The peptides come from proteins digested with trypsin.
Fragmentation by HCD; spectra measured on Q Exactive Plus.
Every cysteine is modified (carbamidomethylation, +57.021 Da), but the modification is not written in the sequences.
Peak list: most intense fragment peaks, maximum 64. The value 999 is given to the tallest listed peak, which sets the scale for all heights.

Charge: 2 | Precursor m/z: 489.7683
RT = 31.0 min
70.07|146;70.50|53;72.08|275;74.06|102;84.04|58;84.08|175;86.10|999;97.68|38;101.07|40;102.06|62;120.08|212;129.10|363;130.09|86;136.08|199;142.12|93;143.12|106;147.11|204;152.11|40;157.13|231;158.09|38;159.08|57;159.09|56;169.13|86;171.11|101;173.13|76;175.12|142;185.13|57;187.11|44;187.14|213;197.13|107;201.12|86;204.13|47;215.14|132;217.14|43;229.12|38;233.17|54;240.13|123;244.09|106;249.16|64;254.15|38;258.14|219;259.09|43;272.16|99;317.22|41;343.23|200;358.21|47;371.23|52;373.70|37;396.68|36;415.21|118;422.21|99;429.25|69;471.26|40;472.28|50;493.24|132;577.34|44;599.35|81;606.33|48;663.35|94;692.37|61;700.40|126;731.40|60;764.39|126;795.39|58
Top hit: LTTGLAGM(+15.99)AK
Conf.: 99%
Modifications: oxidation on M8 | Molecular formula: C41H75N11O14S | Calculated monoisotopic mass: 977.5216 Da | Precursor mass error: +0.5 ppm | Explained intensity: 48% | Backbone bonds with an ion: 6 of 9 | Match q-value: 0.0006 | Measured neutral mass: 977.522 Da | Order not shown by the fragments: L1-T2, G7-A9
Fragment ions:
m/z 147.11: y1
m/z 422.21: y4
m/z 493.24: y5
m/z 606.33: y6
m/z 663.35: y7
m/z 764.39: y8
m/z 215.14: b2
m/z 129.10: y1-H2O
m/z 130.09: y1-NH3
m/z 201.12: y2-NH3
m/z 358.21: y4-CH4SO
m/z 429.25: y5-CH4SO
m/z 599.35: y7-CH4SO
m/z 700.40: y8-CH4SO
m/z 373.70: y8-H2O++
m/z 197.13: b2-H2O
m/z 187.14: a2
m/z 254.15: int(TGL-H2O)
m/z 272.16: int(TGL)
m/z 74.06: imm(T)
m/z 84.08: imm(K-NH3)
m/z 86.10: imm(L/I)